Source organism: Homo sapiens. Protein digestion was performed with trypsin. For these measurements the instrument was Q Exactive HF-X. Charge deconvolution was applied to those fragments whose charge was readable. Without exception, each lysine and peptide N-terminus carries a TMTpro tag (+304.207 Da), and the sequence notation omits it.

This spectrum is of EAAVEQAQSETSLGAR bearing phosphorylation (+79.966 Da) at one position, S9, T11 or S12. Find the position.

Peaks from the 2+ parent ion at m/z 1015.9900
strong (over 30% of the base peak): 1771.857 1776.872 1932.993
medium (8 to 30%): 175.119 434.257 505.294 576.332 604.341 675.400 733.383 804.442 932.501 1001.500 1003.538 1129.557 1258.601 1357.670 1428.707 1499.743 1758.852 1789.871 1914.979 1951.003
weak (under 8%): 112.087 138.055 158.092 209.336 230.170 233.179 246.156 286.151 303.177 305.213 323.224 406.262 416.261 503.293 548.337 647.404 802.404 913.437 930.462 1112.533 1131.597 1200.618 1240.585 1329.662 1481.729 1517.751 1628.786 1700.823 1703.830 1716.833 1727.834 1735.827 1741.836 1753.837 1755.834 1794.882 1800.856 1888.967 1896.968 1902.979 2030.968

y6 at 604.341 and y7 at 733.383: consistent with S9, not with T11. Judged by y5 at 503.293, y6 at 604.341 and y7 at 733.383, the fit is to S9 and not to S12. The modification is on S9: EAAVEQAQS(+79.97)ETSLGAR.

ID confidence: very high, 99%
Ions assigned:
  112.087 imm R-17
  158.092 y1-17
  175.119 y1
  246.156 y2
  286.151 y3-17
  303.177 y3
  305.213 intact tag
  406.262 a1
  416.261 y4
  434.257 b1
  503.293 y5
  505.294 b2
  548.337 a3
  576.332 b3
  604.341 y6
  647.404 a4
  675.400 b4
  733.383 y7
  802.404 y8-98
  804.442 b5
  930.462 y9-98
  932.501 b6
  1001.500 y10-98
  1003.538 b7
  1129.557 y11-98
  1131.597 b8
  1200.618 b9-98
  1258.601 y12-98
  1329.662 b10-98
  1357.670 y13-98
  1428.707 y14-98
  1499.743 y15-98
  1517.751 b12-98
  2030.968 precursor